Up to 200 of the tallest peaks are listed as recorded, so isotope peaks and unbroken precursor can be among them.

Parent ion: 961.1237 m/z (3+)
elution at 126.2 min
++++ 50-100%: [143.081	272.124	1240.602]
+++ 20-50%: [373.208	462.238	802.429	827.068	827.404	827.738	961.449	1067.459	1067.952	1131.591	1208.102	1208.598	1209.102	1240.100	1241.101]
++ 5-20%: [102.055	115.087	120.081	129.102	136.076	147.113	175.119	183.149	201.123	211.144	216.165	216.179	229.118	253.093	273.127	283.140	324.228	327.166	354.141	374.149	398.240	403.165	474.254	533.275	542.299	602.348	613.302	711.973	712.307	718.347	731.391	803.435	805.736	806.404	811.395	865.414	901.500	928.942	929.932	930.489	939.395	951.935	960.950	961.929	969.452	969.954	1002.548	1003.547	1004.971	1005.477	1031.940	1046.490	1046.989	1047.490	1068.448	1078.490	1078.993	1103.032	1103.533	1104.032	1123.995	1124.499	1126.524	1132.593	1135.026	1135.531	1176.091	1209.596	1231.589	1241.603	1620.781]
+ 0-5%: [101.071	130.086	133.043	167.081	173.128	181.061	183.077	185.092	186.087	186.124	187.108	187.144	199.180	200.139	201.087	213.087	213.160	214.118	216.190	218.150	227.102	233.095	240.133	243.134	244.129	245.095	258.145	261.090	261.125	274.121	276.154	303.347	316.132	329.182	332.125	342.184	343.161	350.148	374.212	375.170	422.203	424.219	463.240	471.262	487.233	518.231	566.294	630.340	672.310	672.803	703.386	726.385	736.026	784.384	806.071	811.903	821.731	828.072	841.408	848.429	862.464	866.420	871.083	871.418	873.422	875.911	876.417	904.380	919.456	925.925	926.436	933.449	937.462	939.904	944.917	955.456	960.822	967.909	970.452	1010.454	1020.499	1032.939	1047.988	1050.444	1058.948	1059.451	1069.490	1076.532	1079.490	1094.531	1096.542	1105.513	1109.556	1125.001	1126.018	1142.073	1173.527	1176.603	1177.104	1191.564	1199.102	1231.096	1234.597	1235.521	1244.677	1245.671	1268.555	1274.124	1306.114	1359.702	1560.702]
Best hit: AAEMPIIM[Oxidation]ASTEGGM[Oxidation]DIETVAEKTPEK
P(correct): 99%
Modifications: oxidation on M8 and oxidation on M15; Molecular formula: C120H201N29O46S3; Matched intensity: 58%; Cleavages seen: 22 of 26; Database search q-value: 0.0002; Observed mass: 2880.349 Da; Stretches of unproven order: T11-E12, G13-M15
Fragment assignments: 102.055: immonium E, 115.087: a(2), 129.102: y(1)-H2O, 130.086: y(1)-NH3, 143.081: b(2), 147.113: y(1), 173.128: internal TV-CO, 183.077: internal AE-H2O, 183.149: internal PI-CO, 187.108: y(3) 2+, 201.087: internal AE, 201.123: internal TV, 211.144: internal PI, 227.102: internal PE, 229.118: y(4)-NH3 2+, 233.095: internal EM-CO, 243.134: internal IE, 244.129: a(3), 258.145: y(2)-H2O, 261.090: internal EM, 261.125: internal IM[Oxidation], 272.124: b(3), 273.127: b(3) 13C, 276.154: y(2), 324.228: internal PII, 329.182: internal AEK, 332.125: internal AEM, 342.184: internal MPI, 373.208: y(3), 374.212: internal IIM[Oxidation], 375.170: a(4), 403.165: b(4), 471.262: internal PIIM[Oxidation], 474.254: y(4), 542.299: internal PIIM[Oxidation]A, 566.294: y(10) 2+, 602.348: y(5), 613.302: b(6), 726.385: b(7), 731.391: y(6), 802.429: y(7), 803.435: y(7) 13C, 873.422: b(8), 901.500: y(8), 925.925: y(17) 2+, 955.456: precursor-NH3 3+, 969.452: y(18) 2+, 969.954: y(18) 2+ 13C, 970.452: y(18) 2+ 13C2, 1002.548: y(9), 1003.547: y(9) 13C, 1004.971: y(19) 2+, 1005.477: y(19) 2+ 13C, 1046.490: y(20)-CH4SO 2+, 1046.989: y(20)-CH4SO 2+ 13C, 1047.490: y(20)-CH4SO 2+ 13C2, 1047.988: y(20)-CH4SO 2+ 13C3, 1069.490: y(20)-H2O 2+, 1078.490: y(20) 2+, 1078.993: y(20) 2+ 13C, 1079.490: y(20) 2+ 13C2, 1103.032: y(21)-CH4SO 2+, 1103.533: y(21)-CH4SO 2+ 13C, 1104.032: y(21)-CH4SO 2+ 13C2, 1126.018: y(21)-H2O 2+, 1126.524: y(21)-NH3 2+, 1131.591: y(10), 1132.593: y(10) 13C, 1135.026: y(21) 2+, 1135.531: y(21) 2+ 13C, 1191.564: y(22) 2+, 1208.102: y(23)-CH4SO 2+, 1208.598: y(23)-CH4SO 2+ 13C, 1209.102: y(23)-CH4SO 2+ 13C2, 1209.596: y(23)-CH4SO 2+ 13C3, 1231.096: y(23)-H2O 2+, 1231.589: y(23)-NH3 2+, 1240.100: y(23) 2+, 1240.602: y(23) 2+ 13C, 1241.101: y(23) 2+ 13C2, 1241.603: y(23) 2+ 13C3, 1244.677: y(11), 1245.671: y(11) 13C, 1359.702: y(12), 1620.781: y(15)

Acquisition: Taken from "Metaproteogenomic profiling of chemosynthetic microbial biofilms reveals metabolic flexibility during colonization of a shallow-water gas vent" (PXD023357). Sample conditions: organism: microbial mat metagenome (Epsilon- and Gammaproteobacteria); material: filamentous microbial biofilm; setting: shallow-water marine gas vent, about 3 m depth; extract: total protein, Laemmli buffer and urea, in-gel trypsin digest; method: label-free nanoLC-MS/MS, C18, Q Exactive HF, data-dependent acquisition. Digested with trypsin.